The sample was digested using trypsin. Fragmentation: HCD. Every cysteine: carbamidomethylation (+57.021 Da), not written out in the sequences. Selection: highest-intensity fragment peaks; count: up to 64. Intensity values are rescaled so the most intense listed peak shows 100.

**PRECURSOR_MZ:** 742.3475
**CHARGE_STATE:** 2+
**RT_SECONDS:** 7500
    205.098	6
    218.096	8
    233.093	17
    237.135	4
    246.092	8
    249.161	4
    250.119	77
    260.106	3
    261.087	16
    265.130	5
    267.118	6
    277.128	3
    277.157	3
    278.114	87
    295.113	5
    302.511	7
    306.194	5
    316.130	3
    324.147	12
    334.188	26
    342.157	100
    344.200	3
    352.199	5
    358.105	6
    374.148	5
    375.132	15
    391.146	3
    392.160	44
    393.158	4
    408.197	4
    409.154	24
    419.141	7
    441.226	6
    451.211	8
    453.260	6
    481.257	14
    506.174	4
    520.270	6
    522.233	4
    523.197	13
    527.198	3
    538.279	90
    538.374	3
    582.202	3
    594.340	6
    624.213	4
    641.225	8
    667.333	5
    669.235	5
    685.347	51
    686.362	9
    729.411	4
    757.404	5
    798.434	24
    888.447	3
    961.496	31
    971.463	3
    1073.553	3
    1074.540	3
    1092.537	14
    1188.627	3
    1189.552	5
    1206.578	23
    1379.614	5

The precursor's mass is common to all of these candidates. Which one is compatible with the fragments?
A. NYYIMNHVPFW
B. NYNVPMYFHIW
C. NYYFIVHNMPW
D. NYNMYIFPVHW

The peptide is NYNMYIFPVHW (D). The number of matched b and y ions is 4 for A, 5 for B, 3 for C and 13 for D.

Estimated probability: 0.99
Assigned peaks:
205.098,y1
218.096,internal NM-CO
237.135,internal VH
246.092,internal NM
249.161,internal YI-CO
250.119,a2
260.106,b2-H2O
261.087,b2-NH3
267.118,internal MY-CO
277.157,internal YI
278.114,b2
295.113,internal MY
324.147,y2-H2O
334.188,internal PVH
342.157,y2
344.200,internal FPV
374.148,b3-H2O
375.132,b3-NH3
392.160,b3
408.197,internal MYI
409.154,internal YNM
441.226,y3
481.257,y7^2
506.174,b4-NH3
520.270,y4-H2O
523.197,b4
538.279,y4
669.235,b5-NH3
685.347,y5
798.434,y6
961.496,y7
1092.537,y8
1189.552,y9-NH3
1206.578,y9